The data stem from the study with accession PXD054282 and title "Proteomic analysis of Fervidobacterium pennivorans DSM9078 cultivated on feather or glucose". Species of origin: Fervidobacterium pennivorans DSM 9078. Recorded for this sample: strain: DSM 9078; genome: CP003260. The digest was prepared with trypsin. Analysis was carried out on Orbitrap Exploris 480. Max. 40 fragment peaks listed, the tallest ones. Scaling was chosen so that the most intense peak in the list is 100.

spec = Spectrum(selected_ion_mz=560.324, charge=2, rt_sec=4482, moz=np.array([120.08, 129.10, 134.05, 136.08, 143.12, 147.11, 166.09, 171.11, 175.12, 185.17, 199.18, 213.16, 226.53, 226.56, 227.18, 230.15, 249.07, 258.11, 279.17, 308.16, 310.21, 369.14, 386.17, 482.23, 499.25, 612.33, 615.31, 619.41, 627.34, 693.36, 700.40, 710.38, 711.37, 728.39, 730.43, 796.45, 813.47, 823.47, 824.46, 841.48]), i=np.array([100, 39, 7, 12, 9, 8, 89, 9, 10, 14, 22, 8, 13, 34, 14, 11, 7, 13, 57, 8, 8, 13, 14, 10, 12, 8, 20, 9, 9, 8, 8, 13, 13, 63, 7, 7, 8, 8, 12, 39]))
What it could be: {"TKQEQLILF": "confident, 98%"}
Bonds covered: 5 of 8 | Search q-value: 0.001 | Protein match: Methyl-accepting chemotaxis protein (Ferpe_1479, H9UDF5) | Taxon: Fervidobacterium pennivorans | Neutral mass: 1118.633 Da | Stretches of unproven order: T1-K2, Q3-Q5
Fragment ions: immonium F = 120.08, y1 = 166.09, internal LI-28 = 199.18, internal LI = 227.18, b2 = 230.15, internal QE = 258.11, y2 = 279.17, b5^2 = 308.16, internal QEQ = 386.17, internal QEQL = 499.25, b5 = 615.31, b6-18 = 710.38, b6-17 = 711.37, b6 = 728.39, b7-18 = 823.47, b7 = 841.48